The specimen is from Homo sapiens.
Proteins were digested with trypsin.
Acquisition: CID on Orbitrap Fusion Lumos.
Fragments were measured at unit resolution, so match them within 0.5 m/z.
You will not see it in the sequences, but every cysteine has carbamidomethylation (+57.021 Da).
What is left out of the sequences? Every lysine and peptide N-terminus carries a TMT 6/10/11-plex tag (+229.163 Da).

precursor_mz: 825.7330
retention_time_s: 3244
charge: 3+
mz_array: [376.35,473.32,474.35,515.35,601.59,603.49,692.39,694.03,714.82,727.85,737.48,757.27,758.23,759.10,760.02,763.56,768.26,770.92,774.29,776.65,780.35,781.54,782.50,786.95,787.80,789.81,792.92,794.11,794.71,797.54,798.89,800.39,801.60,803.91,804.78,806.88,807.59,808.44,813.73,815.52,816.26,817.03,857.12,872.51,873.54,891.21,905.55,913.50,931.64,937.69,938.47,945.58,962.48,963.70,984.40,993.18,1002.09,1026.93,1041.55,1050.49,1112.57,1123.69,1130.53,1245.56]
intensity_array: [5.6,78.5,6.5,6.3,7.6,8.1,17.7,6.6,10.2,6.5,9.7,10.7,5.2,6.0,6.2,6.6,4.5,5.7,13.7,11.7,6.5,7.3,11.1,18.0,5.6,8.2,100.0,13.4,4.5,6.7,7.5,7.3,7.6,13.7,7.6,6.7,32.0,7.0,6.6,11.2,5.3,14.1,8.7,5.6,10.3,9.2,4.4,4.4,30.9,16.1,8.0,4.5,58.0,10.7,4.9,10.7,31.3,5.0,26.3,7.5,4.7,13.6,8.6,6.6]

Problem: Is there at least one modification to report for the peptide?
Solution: No, there is none to report.

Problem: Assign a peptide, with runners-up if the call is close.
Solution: DENESSAPADGEGGSELQPK
Estimated confidence: secure, 99%

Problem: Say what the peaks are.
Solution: 376.35: y1, 473.32: y2, 757.27: y13++, 792.92: y14++, 817.03: b15++, 891.21: b6, 913.50: y6-NH3, 962.48: b7, 993.18: b18-H2O++ or y18-NH3++, 1002.09: b18++, 1041.55: b8-H2O or b19-H2O++, 1050.49: b19++, 1112.57: b9-H2O, 1130.53: b9, 1245.56: b10